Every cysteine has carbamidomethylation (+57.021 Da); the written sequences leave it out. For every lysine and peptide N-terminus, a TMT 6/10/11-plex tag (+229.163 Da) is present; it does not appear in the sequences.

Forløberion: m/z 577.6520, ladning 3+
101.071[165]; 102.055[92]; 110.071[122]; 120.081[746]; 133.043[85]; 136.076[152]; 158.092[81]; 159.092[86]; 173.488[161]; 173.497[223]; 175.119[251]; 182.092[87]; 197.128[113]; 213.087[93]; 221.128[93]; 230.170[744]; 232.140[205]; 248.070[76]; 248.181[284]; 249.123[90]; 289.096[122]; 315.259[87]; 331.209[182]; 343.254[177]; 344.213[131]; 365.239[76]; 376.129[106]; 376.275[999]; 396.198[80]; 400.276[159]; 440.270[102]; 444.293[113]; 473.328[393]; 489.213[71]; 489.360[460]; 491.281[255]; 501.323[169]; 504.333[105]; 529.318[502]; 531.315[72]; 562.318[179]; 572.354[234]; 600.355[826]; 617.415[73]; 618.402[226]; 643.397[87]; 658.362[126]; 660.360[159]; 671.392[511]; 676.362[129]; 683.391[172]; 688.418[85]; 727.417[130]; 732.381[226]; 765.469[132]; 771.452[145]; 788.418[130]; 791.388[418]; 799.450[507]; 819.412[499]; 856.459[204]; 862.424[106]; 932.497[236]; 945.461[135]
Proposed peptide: LGEAAQLSCQIVGR 0.99
Elemental formula: C70[13C]4H128N21[15N]O23S; Theoretical neutral mass: 1729.9348 Da; Intensity explained: 46%; Stretches of unproven order: none
Identified fragments:
| m/z | ion |
|---|---|
| 600.355 | b(4) |
| 230.170 | cleaved tag |
| 671.392 | b(5) |
| 799.450 | b(6) |
| 529.318 | b(3) |
| 819.412 | y(7) |
| 175.119 | y(1) |
| 932.497 | y(8) |
| 572.354 | y(5) |
| 732.381 | y(6) |
| 232.140 | y(2) |
| 331.209 | y(3) |
| 343.254 | b(1) |
| 501.323 | a(3) |
| 101.071 | Q immonium |
| 400.276 | b(2) |
| 771.452 | a(6) |
| 444.293 | y(4) |
| 376.129 | int. SCQ |
| 102.055 | E immonium |
| 643.397 | a(5) |
| 315.259 | a(1) |
| 133.043 | C(cam) immonium |
| 158.092 | y(1)-NH3 |
| 489.213 | int. QLSC |

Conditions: This one is from Sus scrofa domesticus. The sample: strain: Large White; material: myocardial tissue. Proteins were cut into peptides with trypsin. MS instrument: Orbitrap Fusion | fragmentation: HCD.